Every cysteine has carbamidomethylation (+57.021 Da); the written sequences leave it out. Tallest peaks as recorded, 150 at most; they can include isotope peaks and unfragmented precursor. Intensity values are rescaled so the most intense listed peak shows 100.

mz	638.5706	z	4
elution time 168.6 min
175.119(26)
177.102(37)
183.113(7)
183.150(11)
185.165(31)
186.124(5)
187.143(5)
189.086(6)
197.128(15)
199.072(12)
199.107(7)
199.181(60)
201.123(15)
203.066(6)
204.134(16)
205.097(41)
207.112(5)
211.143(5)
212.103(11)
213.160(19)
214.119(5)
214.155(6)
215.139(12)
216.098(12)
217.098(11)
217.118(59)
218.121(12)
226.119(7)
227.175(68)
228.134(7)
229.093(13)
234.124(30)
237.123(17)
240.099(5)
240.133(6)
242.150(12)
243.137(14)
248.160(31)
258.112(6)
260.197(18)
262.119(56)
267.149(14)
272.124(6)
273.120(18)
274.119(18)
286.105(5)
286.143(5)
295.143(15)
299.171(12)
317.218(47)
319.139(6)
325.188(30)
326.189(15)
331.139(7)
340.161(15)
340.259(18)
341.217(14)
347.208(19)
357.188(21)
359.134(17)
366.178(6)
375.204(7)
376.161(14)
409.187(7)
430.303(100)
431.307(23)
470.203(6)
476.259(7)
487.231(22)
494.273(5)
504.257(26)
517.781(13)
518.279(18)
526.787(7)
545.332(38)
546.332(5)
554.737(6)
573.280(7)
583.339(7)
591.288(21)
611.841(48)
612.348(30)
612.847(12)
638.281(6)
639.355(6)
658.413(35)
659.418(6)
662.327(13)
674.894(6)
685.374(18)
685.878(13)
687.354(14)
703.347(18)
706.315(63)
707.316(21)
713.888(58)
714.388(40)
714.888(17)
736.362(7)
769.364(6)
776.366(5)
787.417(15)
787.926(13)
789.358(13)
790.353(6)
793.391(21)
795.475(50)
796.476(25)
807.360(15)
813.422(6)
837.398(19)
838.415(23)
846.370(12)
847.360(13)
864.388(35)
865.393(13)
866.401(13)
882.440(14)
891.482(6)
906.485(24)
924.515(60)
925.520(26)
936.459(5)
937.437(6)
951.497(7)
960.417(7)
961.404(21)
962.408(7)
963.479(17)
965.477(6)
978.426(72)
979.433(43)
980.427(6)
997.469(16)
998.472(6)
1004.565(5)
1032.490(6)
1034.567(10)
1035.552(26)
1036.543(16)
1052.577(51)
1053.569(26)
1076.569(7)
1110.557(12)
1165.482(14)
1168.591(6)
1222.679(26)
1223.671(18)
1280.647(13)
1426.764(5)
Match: KNNFSDTGNFGFGIQEHIDLGIK [very high]
Mass error: +1.2 ppm; Matched intensity: 58%; Backbone bonds with an ion: 19 of 22; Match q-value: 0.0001; From protein: Large ribosomal subunit protein uL5 (RPL11, H0YSI9); Position in protein: 96-118; Neutral mass: 2550.253 Da; Residues whose order the peaks leave open: K1-N3, I22-K23
Ion assignments:
- y2, 260.20
- y3, 317.22
- y4, 430.30
- y5, 545.33
- y6, 658.41
- y7, 795.48
- y8, 924.52
- y9, 1052.58
- y9++, 526.79
- y10++, 583.34
- y11, 1222.68
- y11++, 611.84
- y12++, 685.37
- y13, 1426.76
- y13++, 713.89
- y13+++, 476.26
- y14++, 787.42
- b3, 357.19
- b4, 504.26
- b5, 591.29
- b6, 706.32
- b7, 807.36
- b8, 864.39
- b9, 978.43
- y9-H2O, 1034.57
- y9-NH3, 1035.55
- y9-H2O++, 517.78
- y9-NH3++, 518.28
- b2-NH3, 226.12
- b3-NH3, 340.16
- b4-NH3, 487.23
- b5-H2O, 573.28
- b7-H2O, 789.36
- b8-H2O, 846.37
- b8-NH3, 847.36
- b9-H2O, 960.42
- b9-NH3, 961.40
- b10-NH3++, 554.74
- b11-NH3, 1165.48
- FG-CO internal, 177.10
- SD internal, 203.07
- FG internal, 205.10
- IQ-CO internal, 214.16
- NN internal, 229.09
- NF-CO internal, 234.12
- IQ internal, 242.15
- NF internal, 262.12
- TGN internal, 273.12
- GIQ internal, 299.17
- GNF internal, 319.14
- HID internal, 366.18
- GFGI internal, 375.20
- NNF internal, 376.16
- FGFG internal, 409.19
- y4 M+1, 431.31
- y5 M+1, 546.33
- y6 M+1, 659.42
- y12++ M+1, 685.88
- b6 M+1, 707.32
- y13++ M+1, 714.39
- y13++ M+2, 714.89
- y7 M+1, 796.48
- b8 M+1, 865.39
- b8 M+2, 866.40
- y8 M+1, 925.52
- b9-NH3 M+1, 962.41
- b9 M+1, 979.43

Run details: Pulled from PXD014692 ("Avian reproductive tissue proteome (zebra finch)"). The sample originates from Taeniopygia guttata. The sample: run type: fraction series; extract: RIPA buffer protein extract, SDS-PAGE in-gel tryptic digest. Proteins were digested with trypsin. Data were collected with HCD fragmentation on Q Exactive.